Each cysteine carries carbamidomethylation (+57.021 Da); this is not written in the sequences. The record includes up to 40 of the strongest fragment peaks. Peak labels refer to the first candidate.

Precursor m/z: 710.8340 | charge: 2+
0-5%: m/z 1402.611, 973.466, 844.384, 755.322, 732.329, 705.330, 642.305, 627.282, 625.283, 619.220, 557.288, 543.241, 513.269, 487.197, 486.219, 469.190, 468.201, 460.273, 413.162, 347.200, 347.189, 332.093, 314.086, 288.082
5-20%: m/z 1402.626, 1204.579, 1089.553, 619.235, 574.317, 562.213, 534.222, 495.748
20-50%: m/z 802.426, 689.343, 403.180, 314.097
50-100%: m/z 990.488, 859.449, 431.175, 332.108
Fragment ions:
| m/z | ion |
|---|---|
| 347.19 | y3 +EAK |
| 460.27 | y4 +L |
| 574.32 | y5 +N |
| 689.34 | y6 +D |
| 802.43 | y7 +L |
| 859.45 | y8 +G |
| 990.49 | y9 +M |
| 495.75 | y9++ |
| 1089.55 | y10 +V |
| 1204.58 | y11 +D |
| 332.11 | b3 +DTD |
| 431.18 | b4 +V |
| 562.21 | b5 +M |
| 619.24 | b6 +G |
| 557.29 | y5-NH3 |
| 973.47 | y9-NH3 |
| 314.10 | b3-H2O |
| 413.16 | b4-H2O |
| 403.18 | a4 |
| 534.22 | a5 |
Ranking: {"DTDVMGLDNLEAK": 0.99}
Theoretical neutral mass: 1419.6552 Da
Intensity explained: 86%
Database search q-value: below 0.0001
Protein match: Bifunctional purine biosynthesis protein PurH (purH, B2URE6)
Location: 376-388
Neutral mass: 1419.653 Da
Residues whose order the peaks leave open: D1-T2, E11-K13

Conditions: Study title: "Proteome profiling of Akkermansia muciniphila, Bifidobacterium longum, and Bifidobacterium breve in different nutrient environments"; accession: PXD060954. The biological source of the sample is Akkermansia muciniphila ATCC BAA-835. Recorded for this sample: strain: ATCC BAA-835; treatment: monoculture; medium: BHI base medium; material: cell pellet; time: 24 h. Enzymatic digestion was performed using trypsin. MS used: timsTOF Pro.